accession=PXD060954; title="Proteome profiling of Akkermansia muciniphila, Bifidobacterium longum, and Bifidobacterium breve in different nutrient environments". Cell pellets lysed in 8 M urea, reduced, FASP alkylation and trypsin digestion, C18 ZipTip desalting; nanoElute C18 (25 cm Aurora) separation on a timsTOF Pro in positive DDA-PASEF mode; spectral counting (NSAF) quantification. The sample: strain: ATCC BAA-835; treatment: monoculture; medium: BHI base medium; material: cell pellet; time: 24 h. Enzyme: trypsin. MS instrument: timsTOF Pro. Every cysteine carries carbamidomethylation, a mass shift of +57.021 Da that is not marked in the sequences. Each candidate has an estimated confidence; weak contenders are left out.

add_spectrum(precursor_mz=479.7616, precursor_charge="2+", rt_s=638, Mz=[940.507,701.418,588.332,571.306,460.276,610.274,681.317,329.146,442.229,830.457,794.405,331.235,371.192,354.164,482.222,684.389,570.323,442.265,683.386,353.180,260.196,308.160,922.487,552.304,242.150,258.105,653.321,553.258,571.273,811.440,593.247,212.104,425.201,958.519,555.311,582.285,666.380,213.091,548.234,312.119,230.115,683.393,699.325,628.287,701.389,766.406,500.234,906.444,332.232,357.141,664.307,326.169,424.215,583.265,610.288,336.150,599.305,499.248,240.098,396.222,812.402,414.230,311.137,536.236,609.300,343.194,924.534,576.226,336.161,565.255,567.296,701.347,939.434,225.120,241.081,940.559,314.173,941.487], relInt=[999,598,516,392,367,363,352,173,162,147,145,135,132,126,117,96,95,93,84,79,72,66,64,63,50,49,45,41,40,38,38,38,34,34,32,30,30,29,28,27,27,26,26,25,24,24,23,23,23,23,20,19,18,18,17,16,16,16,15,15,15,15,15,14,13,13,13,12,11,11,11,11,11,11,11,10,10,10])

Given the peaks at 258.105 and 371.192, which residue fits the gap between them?
The separation is 113.087, consistent with leucine or isoleucine (L/I) at residue mass 113.084.

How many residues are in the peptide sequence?
8 residues in total.

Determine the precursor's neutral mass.
Evaluating 2 × (m/z − 1.00728) gives 957.509 Da.

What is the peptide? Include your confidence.
QELQEAIK (99%)

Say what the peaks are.
260.196 [y2], 331.235 [y3], 460.276 [y4], 588.332 [y5], 701.418 [y6], 830.457 [y7], 258.105 [b2], 371.192 [b3], 499.248 [b4], 628.287 [b5], 699.325 [b6], 812.402 [b7], 442.265 [y4-H2O], 570.323 [y5-H2O], 571.306 [y5-NH3], 683.393 [y6-H2O], 684.389 [y6-NH3], 240.098 [b2-H2O], 241.081 [b2-NH3], 353.180 [b3-H2O], 354.164 [b3-NH3], 482.222 [b4-NH3], 610.288 [b5-H2O], 681.317 [b6-H2O], 794.405 [b7-H2O], 230.115 [a2], 343.194 [a3], 958.519 [p], 242.150 [internal LQ], 329.146 [internal QEA], 442.229 [internal LQEA], 500.234 [internal ELQE]

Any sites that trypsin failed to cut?
No missed cleavages.

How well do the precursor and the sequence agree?
The m/z calculates to 479.7638, so the error is -4.7 ppm.

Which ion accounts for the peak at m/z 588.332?
m/z 588.332 is y5: the last 5 residues (QEAIK), charge 1+.